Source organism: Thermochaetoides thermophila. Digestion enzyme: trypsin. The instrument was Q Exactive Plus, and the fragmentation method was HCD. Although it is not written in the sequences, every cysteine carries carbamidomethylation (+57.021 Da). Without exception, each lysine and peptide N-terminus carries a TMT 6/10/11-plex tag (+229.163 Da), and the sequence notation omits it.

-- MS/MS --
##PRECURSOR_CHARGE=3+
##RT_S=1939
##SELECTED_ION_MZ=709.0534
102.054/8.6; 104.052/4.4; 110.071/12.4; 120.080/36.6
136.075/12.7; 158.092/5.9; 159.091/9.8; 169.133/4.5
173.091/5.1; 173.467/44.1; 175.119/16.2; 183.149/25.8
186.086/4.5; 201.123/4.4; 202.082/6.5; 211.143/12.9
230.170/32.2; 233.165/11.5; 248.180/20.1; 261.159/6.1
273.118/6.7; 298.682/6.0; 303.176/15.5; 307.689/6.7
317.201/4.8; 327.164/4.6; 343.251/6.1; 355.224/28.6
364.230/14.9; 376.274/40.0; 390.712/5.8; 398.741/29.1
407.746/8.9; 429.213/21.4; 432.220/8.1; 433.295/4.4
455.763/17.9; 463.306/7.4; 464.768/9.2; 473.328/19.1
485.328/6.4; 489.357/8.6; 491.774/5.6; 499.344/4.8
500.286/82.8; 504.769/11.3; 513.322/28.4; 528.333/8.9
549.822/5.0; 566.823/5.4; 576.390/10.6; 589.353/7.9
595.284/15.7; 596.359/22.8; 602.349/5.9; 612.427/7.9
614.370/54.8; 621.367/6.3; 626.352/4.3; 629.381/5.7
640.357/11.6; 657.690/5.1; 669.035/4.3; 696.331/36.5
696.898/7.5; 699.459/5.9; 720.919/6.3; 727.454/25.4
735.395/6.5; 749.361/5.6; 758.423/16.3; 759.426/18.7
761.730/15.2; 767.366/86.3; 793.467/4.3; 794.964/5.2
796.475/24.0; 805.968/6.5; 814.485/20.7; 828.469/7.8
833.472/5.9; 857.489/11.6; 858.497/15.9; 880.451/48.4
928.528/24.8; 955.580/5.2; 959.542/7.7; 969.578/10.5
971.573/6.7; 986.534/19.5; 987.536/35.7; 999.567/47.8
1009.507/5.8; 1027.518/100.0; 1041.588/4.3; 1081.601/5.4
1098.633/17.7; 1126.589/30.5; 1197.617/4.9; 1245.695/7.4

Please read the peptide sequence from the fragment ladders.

The 3+ precursor at m/z 709.0534 corresponds to a neutral mass of 2124.138 Da.

With water plus a proton (19.018) as the starting point, the y ladder from the C-terminus reads:
y1 175.119: +156.101 = R
y? 303.176: +128.057 = a gap consistent with Q, or A + G
y? 432.220: +129.044 = E
y? 595.284: +163.064 = Y
y? 696.331: +101.047 = T
y? 767.366: +71.035 = A
y? 880.451: +113.085 = L/I
y? 1027.518: +147.067 = F
y? 1126.589: +99.071 = V
y? 1197.617: +71.028 = A
Spacing between the final y ion and MH+: 927.53 = a gap (residues unknown)

b ions in order from the N-terminus, measured from a proton (1.007):
b1 317.201: +316.194 = S with the terminal +229.16
b3 513.322: +196.121 = a gap consistent with P + V
b4 614.370: +101.048 = T
b5 727.454: +113.084 = L/I
b6 814.485: +87.031 = S
b7 928.528: +114.043 = N
b8 999.567: +71.039 = A
b9 1098.633: +99.066 = V
b10 1245.695: +147.062 = F

Together the steps give S(196.121 Da)TLSNAVFLATYE(128.057 Da)R, with each open stretch written as its mass. L is written for L/I.

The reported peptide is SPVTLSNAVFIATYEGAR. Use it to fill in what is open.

PV weighs 196.121, for the gap of 196.121.
GA weighs 128.059, for the gap of 128.057.
Its calculated mass is 2124.142 Da, and the precursor gives 2124.138.

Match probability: 99%
Matched peaks:
175.119 → y1
303.176 → y3
432.220 → y4
595.284 → y5
696.331 → y6
767.366 → y7
880.451 → y8
1027.518 → y9
1126.589 → y10
1197.617 → y11
317.201 → b1
513.322 → b3
614.370 → b4
727.454 → b5
814.485 → b6
928.528 → b7
999.567 → b8
1098.633 → b9
1245.695 → b10
158.092 → y1-NH3
749.361 → y7-H2O
1009.507 → y9-H2O
596.359 → b4-H2O
796.475 → b6-H2O
1081.601 → b9-NH3
485.328 → a3
699.459 → a5
971.573 → a8
173.091 → internal AT
186.086 → internal NA
201.123 → internal VT
202.082 → internal SN
233.165 → internal FI-CO
261.159 → internal FI
273.118 → internal SNA
102.054 → imm E
120.080 → imm F
136.075 → imm Y
230.170 → cleaved tag